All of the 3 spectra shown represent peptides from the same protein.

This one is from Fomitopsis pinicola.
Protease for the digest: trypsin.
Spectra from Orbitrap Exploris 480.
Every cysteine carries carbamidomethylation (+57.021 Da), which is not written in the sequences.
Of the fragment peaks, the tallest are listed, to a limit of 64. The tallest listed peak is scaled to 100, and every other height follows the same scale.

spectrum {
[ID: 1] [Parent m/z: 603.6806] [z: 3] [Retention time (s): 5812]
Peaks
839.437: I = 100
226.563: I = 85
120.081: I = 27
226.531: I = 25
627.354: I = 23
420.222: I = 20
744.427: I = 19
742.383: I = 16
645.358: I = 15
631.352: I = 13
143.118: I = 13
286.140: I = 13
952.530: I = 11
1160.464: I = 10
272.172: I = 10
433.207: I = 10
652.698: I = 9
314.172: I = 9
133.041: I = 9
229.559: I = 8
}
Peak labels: 272.172 -> y2; 627.354 -> y5; 742.383 -> y6; 839.437 -> y7; 420.222 -> y7²⁺; 952.530 -> y8; 286.140 -> b3; 631.352 -> b6; 744.427 -> b7; 143.118 -> a2; 314.172 -> DVV internal; 120.081 -> imm(F)
Match: VADVVFILIPDQVQPR
Chance of being right: 0.99
Alternative assignments: -

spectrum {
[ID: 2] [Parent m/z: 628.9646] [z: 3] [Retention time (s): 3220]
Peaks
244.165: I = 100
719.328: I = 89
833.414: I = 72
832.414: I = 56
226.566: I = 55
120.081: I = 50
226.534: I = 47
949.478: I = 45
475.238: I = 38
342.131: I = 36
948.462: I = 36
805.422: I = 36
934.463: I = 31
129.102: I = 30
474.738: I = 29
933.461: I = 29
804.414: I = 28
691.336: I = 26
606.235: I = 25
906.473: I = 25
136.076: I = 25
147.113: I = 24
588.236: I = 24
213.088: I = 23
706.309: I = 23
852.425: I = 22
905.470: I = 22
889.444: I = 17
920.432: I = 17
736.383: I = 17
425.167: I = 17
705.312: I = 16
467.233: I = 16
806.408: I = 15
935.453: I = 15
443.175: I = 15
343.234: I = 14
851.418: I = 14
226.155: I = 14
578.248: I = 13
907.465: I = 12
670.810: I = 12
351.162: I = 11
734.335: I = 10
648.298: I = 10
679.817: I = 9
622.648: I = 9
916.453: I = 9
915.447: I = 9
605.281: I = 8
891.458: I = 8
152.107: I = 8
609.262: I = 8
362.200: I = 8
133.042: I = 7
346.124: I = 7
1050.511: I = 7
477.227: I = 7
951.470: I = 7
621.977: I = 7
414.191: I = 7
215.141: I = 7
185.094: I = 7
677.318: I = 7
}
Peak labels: 147.113 -> y1; 362.200 -> y4; 477.227 -> y5; 605.281 -> y6; 734.335 -> y7; 833.414 -> y8; 920.432 -> y9; 719.328 -> b6; 129.102 -> y1-H2O; 351.162 -> b6-H2O²⁺; 120.081 -> imm(F); 133.042 -> imm(C(cam))
Match: EKGFPCFVSVEQDGTGK
Chance of being right: 0.99
Alternative assignments: -

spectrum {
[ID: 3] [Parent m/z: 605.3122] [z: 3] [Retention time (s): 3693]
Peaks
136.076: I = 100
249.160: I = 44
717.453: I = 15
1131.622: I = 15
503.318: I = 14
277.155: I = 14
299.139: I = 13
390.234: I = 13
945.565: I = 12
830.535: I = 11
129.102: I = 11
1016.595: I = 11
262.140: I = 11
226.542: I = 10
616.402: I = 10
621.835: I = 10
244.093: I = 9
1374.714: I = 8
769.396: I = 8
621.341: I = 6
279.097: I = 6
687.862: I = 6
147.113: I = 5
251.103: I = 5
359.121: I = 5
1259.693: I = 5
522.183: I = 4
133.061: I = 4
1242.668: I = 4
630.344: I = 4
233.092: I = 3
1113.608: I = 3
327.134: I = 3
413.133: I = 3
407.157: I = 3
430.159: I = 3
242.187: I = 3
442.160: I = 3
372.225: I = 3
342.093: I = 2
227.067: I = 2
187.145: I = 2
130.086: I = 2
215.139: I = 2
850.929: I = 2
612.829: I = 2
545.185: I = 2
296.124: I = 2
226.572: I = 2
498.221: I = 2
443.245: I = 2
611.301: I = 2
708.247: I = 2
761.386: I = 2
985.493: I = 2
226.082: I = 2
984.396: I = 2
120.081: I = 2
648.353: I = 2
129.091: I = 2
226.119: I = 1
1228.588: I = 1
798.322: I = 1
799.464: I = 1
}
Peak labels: 147.113 -> y1; 262.140 -> y2; 390.234 -> y3; 503.318 -> y4; 616.402 -> y5; 717.453 -> y6; 830.535 -> y7; 945.565 -> y8; 1016.595 -> y9; 1131.622 -> y10; 1259.693 -> y11; 630.344 -> y11²⁺; 1374.714 -> y12; 687.862 -> y12²⁺; 769.396 -> y13²⁺; 850.929 -> y14²⁺; 277.155 -> b2; 798.322 -> b6; 984.396 -> b8; 129.102 -> y1-H2O; 130.086 -> y1-NH3; 372.225 -> y3-H2O; 1113.608 -> y10-H2O; 1242.668 -> y11-NH3; 621.341 -> y11-H2O²⁺; 621.835 -> y11-NH3²⁺; 249.160 -> a2; 187.145 -> LT-CO internal; 215.139 -> LT internal; 242.187 -> LK internal; 244.093 -> DQ internal; 251.103 -> YD-CO internal; 279.097 -> YD internal; 299.139 -> YY-CO internal; 327.134 -> YY internal; 359.121 -> DQD internal; 407.157 -> YDQ internal; 430.159 -> DQDA internal; 442.160 -> YYD internal; 522.183 -> YDQD internal; 136.076 -> imm(Y)
Match: IYYDQDADLTLLKDK
Chance of being right: 0.99
Alternative assignments: -

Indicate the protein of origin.
Acetohydroxy-acid reductoisomerase (FOMPIDRAFT_1028183, S8G0C6, Fomitopsis schrenkii).

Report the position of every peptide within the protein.
IYYDQDADLTLLKDK (6-20), VADVVFILIPDQVQPR (78-93), EKGFPCFVSVEQDGTGK (149-165).

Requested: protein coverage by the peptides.
48 of its 341 residues (14%).